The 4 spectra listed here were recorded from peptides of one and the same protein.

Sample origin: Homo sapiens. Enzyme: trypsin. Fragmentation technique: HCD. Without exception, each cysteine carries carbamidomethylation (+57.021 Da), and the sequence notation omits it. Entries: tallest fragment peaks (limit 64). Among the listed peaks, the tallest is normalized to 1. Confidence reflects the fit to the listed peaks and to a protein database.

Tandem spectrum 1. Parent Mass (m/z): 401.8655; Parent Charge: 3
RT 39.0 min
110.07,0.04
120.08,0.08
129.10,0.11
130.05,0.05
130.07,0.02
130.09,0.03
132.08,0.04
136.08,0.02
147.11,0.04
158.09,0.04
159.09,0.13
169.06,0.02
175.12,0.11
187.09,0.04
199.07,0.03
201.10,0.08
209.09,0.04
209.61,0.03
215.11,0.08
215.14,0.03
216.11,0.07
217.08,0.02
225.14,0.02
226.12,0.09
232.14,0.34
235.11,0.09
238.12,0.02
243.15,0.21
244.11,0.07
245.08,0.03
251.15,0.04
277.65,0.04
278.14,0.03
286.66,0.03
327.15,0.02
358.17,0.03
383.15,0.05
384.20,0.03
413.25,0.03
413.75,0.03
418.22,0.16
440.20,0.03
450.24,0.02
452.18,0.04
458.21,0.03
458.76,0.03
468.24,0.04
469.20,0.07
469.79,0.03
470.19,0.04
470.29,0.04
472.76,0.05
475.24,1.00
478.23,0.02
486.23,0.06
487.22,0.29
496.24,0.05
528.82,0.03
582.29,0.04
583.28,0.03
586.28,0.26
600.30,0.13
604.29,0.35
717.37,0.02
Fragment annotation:
- 175.12: y1
- 232.14: y2
- 418.22: y3
- 209.61: y3++
- 475.24: y4
- 238.12: y4++
- 604.29: y5
- 717.37: y6
- 243.15: b2
- 358.17: b3
- 487.22: b4
- 244.11: b4++
- 600.30: b5
- 158.09: y1-NH3
- 215.11: y2-NH3
- 201.10: y3-NH3++
- 458.21: y4-NH3
- 586.28: y5-H2O
- 225.14: b2-H2O
- 226.12: b2-NH3
- 469.20: b4-H2O
- 470.19: b4-NH3
- 235.11: b4-H2O++
- 582.29: b5-H2O
- 583.28: b5-NH3
- 217.08: int(N(+0.98)E-CO)
- 245.08: int(N(+0.98)E)
- 486.23: int(LEGW)
- 159.09: W immonium
Best match: NKN(+0.98)ELEGWGR [strong]

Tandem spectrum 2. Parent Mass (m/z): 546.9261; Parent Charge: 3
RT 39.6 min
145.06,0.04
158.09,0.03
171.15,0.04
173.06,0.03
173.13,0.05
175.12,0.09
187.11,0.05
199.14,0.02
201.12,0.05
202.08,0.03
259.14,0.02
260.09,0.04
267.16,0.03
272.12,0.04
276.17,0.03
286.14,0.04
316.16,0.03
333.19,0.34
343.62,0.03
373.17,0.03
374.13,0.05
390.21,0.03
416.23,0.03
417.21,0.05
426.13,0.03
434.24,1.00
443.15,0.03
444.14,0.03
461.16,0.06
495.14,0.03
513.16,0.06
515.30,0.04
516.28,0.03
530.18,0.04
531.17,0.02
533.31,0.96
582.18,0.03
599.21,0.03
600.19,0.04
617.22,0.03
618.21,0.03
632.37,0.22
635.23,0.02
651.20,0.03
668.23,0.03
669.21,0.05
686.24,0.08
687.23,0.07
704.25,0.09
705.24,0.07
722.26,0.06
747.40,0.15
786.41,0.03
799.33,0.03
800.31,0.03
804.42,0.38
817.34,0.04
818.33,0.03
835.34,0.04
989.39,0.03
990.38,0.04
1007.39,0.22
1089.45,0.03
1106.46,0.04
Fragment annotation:
- 175.12: y1
- 276.17: y2
- 333.19: y3
- 434.24: y4
- 533.31: y5
- 267.16: y5++
- 632.37: y6
- 747.40: y7
- 804.42: y8
- 145.06: b2
- 260.09: b3
- 374.13: b4
- 461.16: b5
- 635.23: b7
- 722.26: b8
- 835.34: b9
- 1007.39: b11
- 1106.46: b12
- 158.09: y1-NH3
- 259.14: y2-NH3
- 316.16: y3-NH3
- 416.23: y4-H2O
- 417.21: y4-NH3
- 515.30: y5-H2O
- 516.28: y5-NH3
- 786.41: y8-H2O
- 443.15: b5-H2O
- 444.14: b5-NH3
- 530.18: b6-H2O
- 531.17: b6-NH3
- 617.22: b7-H2O
- 618.21: b7-NH3
- 704.25: b8-H2O
- 705.24: b8-NH3
- 817.34: b9-H2O
- 818.33: b9-NH3
- 989.39: b11-H2O
- 990.38: b11-NH3
- 1089.45: b12-NH3
- 171.15: int(VV-CO)
- 173.06: int(GD)
- 173.13: int(SL-CO)
- 199.14: int(VV)
- 201.12: int(SL)
- 202.08: int(NS)
- 272.12: int(GDV)
- 286.14: int(LGD)
- 373.17: int(SLGD)
Best match: SGDNSSSSLGDVVTGTR [very strong]

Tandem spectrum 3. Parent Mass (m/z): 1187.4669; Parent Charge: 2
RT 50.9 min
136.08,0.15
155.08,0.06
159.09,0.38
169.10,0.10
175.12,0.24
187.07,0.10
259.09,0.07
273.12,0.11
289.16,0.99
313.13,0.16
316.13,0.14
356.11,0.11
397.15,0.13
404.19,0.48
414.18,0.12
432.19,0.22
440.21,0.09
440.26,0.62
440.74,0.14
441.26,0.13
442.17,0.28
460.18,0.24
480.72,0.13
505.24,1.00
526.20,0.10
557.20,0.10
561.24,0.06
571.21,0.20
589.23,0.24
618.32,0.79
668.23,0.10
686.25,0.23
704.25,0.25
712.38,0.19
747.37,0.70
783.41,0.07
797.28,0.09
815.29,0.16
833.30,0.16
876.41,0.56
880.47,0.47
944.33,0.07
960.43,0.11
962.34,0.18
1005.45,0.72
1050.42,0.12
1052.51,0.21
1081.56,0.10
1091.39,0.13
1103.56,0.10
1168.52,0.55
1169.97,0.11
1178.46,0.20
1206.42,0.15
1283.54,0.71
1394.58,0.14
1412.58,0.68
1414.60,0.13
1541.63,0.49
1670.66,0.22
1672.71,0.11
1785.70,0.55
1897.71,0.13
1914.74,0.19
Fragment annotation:
- 175.12: y1
- 289.16: y2
- 404.19: y3
- 505.24: y4
- 618.32: y5
- 747.37: y6
- 876.41: y7
- 1005.45: y8
- 1168.52: y9
- 1283.54: y10
- 1412.58: y11
- 1541.63: y12
- 1670.66: y13
- 1785.70: y14
- 1914.74: y15
- 187.07: b2
- 460.18: b4
- 589.23: b5
- 704.25: b6
- 833.30: b7
- 962.34: b8
- 1091.39: b9
- 1206.42: b10
- 1394.58: y11-H2O
- 1897.71: y15-NH3
- 442.17: b4-H2O
- 571.21: b5-H2O
- 686.25: b6-H2O
- 815.29: b7-H2O
- 944.33: b8-H2O
- 432.19: a4
- 1178.46: prec-H2O++
- 259.09: int(EE)
- 316.13: int(WE)
- 136.08: Y immonium
- 159.09: W immonium
Best match: Q(+0.98)GSWEDEEEDYEEELTDNR [very strong]

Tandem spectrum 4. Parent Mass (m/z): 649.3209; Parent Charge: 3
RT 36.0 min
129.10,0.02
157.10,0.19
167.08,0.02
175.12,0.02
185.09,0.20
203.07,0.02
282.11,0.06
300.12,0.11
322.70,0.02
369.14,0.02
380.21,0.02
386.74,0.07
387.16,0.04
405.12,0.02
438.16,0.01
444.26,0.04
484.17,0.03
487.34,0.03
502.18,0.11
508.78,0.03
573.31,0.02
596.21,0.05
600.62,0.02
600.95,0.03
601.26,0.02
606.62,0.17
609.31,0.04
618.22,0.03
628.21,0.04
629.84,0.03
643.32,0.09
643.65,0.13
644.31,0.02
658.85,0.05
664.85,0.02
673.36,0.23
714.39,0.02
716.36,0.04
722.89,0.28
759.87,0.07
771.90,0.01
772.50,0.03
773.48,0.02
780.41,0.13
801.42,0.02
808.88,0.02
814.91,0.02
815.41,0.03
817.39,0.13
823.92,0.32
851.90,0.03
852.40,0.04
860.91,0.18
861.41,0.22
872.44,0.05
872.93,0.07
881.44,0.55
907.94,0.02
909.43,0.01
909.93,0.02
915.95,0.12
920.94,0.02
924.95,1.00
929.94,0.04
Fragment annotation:
- 487.34: y4
- 386.74: y6++
- 444.26: y7++
- 508.78: y8++
- 629.84: y10++
- 673.36: y11++
- 722.89: y12++
- 780.41: y13++
- 823.92: y14++
- 881.44: y15++
- 924.95: y16++
- 185.09: b2
- 300.12: b3
- 387.16: b4
- 502.18: b5
- 129.10: y1-H2O
- 664.85: y11-NH3++
- 714.39: y12-NH3++
- 771.90: y13-NH3++
- 814.91: y14-H2O++
- 815.41: y14-NH3++
- 872.44: y15-H2O++
- 872.93: y15-NH3++
- 915.95: y16-H2O++
- 167.08: b2-H2O
- 282.11: b3-H2O
- 369.14: b4-H2O
- 484.17: b5-H2O
- 157.10: a2
- 643.32: prec-H2O+++
- 643.65: prec-NH3+++
- 203.07: int(SD)
- 405.12: int(SDSD)
Best match: PSDSDVSLEEDREALRK [very strong]

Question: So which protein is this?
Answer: Voltage-dependent L-type calcium channel subunit beta-1 (CACNB1, Q02641).

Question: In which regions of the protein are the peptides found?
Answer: PSDSDVSLEEDREALRK (67-83), SGDNSSSSLGDVVTGTR (186-202), QGSWEDEEEDYEEELTDNR (545-563), NKNELEGWGR (584-593).

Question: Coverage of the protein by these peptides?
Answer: 63 of 598 residues (11%).